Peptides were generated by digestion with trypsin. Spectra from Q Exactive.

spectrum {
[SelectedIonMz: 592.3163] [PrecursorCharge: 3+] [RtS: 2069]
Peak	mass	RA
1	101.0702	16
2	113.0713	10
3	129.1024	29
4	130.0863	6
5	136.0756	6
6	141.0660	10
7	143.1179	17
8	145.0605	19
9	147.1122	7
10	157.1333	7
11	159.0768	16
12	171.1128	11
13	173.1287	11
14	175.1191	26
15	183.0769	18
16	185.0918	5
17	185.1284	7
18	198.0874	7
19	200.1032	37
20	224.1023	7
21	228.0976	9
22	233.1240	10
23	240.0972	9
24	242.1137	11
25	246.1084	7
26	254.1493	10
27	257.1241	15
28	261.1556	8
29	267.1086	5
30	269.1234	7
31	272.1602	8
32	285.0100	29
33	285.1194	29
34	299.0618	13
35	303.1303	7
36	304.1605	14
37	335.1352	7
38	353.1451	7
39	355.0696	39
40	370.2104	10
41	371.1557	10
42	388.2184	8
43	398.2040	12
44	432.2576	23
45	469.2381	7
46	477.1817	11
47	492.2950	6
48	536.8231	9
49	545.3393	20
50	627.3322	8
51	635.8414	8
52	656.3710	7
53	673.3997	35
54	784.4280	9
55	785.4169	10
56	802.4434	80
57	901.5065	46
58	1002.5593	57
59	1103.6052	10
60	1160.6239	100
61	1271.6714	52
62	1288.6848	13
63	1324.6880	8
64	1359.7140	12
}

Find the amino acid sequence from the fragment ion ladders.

With m/z 592.3163 and charge 3+, the precursor has a neutral mass of 1773.927 Da.

Reading the y ions from the C-terminus, with water plus a proton (19.018) as the start:
y1 175.1191: +156.1013 = R
y2 304.1605: +129.0414 = E
y3 432.2576: +128.0971 = K
y4 545.3393: +113.0817 = L/I
y5 673.3997: +128.0604 = Q
y6 802.4434: +129.0437 = E
y7 901.5065: +99.0631 = V
y8 1002.5593: +101.0528 = T
y9 1103.6052: +101.0459 = T
y10 1160.6239: +57.0187 = G
y11 1288.6848: +128.0609 = Q
y12 1359.7140: +71.0292 = A
From the final y ion to the full peptide (MH+): 415.22 = a gap, left open

b series from the N-terminal end, starting value H+ (1.007):
b2 145.0605: +144.0532 = possibly G + S (order not shown)
b3 246.1084: +101.0479 = T
b4 303.1303: +57.0219 = G

Joining the ladders at b 303.1303 and y 1359.7140: 113.10 = L/I

That gives [144.0532 Da]TGLAQGTTVEQLKER; these steps do not settle the rest. Each L may be isoleucine.

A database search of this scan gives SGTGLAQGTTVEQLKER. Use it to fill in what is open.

The gap of 144.0532 is SG, calculated 144.053.
Whole peptide: calculated 1773.922 Da, measured 1773.927.

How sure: firm
Marked peaks:
175.1191 y1
304.1605 y2
432.2576 y3
545.3393 y4
673.3997 y5
802.4434 y6
901.5065 y7
1002.5593 y8
1103.6052 y9
1160.6239 y10
1288.6848 y11
1359.7140 y12
145.0605 b2
246.1084 b3
303.1303 b4
656.3710 y5-NH3
784.4280 y6-H2O
785.4169 y6-NH3
1271.6714 y11-NH3
635.8414 y11-H2O++
228.0976 b3-H2O
285.1194 b4-H2O
398.2040 b5-H2O
469.2381 b6-H2O
141.0660 GT-H2O internal
143.1179 GL-CO internal
157.1333 LA-CO internal
159.0768 GT internal
171.1128 GL internal
185.1284 LA internal
200.1032 AQ internal
254.1493 TGL-H2O internal
257.1241 AQG internal
272.1602 TGL internal
370.2104 GLAQ internal
101.0702 imm Q